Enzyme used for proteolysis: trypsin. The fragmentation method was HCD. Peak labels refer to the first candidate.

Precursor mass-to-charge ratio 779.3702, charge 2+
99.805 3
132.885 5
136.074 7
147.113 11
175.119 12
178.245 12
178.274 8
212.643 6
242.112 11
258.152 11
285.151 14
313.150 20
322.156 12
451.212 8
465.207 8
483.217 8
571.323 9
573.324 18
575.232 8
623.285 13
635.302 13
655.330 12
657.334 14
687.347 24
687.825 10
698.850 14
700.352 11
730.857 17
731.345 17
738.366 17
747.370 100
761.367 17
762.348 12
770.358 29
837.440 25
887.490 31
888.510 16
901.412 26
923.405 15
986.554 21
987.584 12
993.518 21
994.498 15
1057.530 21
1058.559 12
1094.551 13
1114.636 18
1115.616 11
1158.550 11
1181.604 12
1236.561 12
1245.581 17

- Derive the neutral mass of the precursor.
  1556.726 Da, i.e. (m/z − 1.00728) × 2.

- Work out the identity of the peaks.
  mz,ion
175.12,y1+
242.11,b3+
313.15,b4+
322.16,y2+
451.21,y7++
483.22,b6-H2O+
747.37,parent-CH4SO++
770.36,parent-H2O++
901.41,y7+
923.41,b10+
1094.55,y10-CH4SO+
1158.55,y10+
1245.58,y11+

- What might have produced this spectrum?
  PSGASTGVHEALEM(ox)R (99%)